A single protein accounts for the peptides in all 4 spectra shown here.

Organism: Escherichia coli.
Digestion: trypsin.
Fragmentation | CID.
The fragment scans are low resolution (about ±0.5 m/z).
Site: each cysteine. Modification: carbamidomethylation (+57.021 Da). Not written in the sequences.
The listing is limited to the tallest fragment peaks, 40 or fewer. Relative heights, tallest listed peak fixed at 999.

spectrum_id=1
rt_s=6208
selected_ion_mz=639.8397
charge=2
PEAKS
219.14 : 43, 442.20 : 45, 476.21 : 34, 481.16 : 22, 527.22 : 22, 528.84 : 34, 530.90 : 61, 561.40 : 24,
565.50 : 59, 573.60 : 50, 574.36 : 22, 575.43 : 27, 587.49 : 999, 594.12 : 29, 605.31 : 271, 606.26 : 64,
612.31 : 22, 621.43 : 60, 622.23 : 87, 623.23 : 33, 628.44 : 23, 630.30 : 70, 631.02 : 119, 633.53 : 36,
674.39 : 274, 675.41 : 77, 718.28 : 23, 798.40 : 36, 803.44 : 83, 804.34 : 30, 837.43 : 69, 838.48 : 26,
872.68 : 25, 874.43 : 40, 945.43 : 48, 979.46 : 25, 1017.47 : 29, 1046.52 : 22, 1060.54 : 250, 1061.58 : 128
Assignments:
- 219.14: y2
- 476.21: y4
- 605.31: y5
- 718.28: y6
- 561.40: b5
- 674.39: b6
- 803.44: b7
- 874.43: b8
- 1060.54: b9
- 631.02: precursor-H2O^2
- 606.26: y5 13C
- 675.41: b6 13C
- 804.34: b7 13C
- 1061.58: b9 13C
Proposed peptides:
#1 VAVQYIEAWIS | 99%

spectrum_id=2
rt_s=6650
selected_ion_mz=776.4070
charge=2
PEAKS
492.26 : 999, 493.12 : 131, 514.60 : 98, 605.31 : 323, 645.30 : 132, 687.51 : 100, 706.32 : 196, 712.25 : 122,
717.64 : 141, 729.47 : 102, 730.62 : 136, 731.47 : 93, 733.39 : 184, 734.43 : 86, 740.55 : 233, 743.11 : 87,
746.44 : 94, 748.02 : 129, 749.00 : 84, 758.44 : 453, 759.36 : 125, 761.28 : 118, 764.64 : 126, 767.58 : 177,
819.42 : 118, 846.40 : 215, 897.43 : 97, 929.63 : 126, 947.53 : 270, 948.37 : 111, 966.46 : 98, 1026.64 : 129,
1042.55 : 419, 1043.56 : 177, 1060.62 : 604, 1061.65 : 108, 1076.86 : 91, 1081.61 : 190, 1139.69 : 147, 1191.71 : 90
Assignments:
- 492.26: y4
- 605.31: y5
- 706.32: y6
- 819.42: y7
- 966.46: y8
- 1081.61: y9
- 733.39: b6
- 846.40: b7
- 947.53: b8
- 1060.62: b9
- 1042.55: b9-H2O
- 1139.69: b10-H2O
- 767.58: precursor-H2O^2
- 493.12: y4 13C
- 734.43: b6 13C
- 948.37: b8 13C
- 1043.56: b9-H2O 13C
- 1061.65: b9 13C
Proposed peptides:
#1 DELIDFLTLPGYR | 99%

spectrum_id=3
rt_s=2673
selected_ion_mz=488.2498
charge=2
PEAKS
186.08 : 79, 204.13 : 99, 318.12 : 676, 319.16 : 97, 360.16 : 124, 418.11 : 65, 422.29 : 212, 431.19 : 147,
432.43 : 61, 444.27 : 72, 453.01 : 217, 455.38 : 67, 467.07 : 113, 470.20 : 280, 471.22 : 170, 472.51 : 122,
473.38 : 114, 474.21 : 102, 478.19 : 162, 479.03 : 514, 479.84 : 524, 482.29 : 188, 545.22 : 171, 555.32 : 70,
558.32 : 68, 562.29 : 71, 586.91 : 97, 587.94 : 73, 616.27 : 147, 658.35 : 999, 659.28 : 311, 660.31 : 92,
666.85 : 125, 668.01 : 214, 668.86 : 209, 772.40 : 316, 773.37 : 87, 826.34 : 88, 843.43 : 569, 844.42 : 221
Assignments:
- 204.13: y2
- 318.12: y3
- 431.19: y4
- 616.27: y6
- 360.16: b3
- 545.22: b5
- 658.35: b6
- 772.40: b7
- 843.43: b8
- 186.08: y2-H2O
- 826.34: b8-NH3
- 479.03: precursor-H2O^2
- 659.28: b6 13C
- 773.37: b7 13C
- 844.42: b8 13C
Proposed peptides:
#1 M(+15.99)VINALNAN | 99%

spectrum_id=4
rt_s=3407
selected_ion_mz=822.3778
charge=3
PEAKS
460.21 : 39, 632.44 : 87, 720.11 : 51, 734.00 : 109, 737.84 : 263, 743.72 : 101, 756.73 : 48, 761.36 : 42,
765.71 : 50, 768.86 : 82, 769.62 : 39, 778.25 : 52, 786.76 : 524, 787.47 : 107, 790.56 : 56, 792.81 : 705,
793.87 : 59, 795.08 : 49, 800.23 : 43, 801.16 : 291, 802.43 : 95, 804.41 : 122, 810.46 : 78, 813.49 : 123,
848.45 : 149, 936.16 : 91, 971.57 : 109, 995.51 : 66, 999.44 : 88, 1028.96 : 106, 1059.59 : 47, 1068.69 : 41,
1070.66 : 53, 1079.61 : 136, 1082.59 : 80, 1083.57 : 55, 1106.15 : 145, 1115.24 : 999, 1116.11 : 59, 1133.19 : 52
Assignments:
- 999.44: y10
- 1068.69: y21^2
- 1133.19: y22^2
- 995.51: b10
- 734.00: b14^2
- 802.43: b15^2
- 936.16: b18^2
- 971.57: b19^2
- 1028.96: b20^2
- 1079.61: b21^2
- 1115.24: b22^2
- 743.72: b22^3
- 792.81: b23^3
- 1059.59: y21-H2O^2
- 1106.15: b22-H2O^2
Proposed peptides:
#1 SLEANNGHDGTWIAHPGLADTAM(+15.99)A | 99%

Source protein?
Malate synthase A (aceB, P08997).

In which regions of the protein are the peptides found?
MVINALNAN (102-110), SLEANNGHDGTWIAHPGLADTAMA (354-377), VAVQYIEAWIS (424-434), DELIDFLTLPGYR (518-530).

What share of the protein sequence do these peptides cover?
They cover 11% of the protein, 57 of its 533 residues.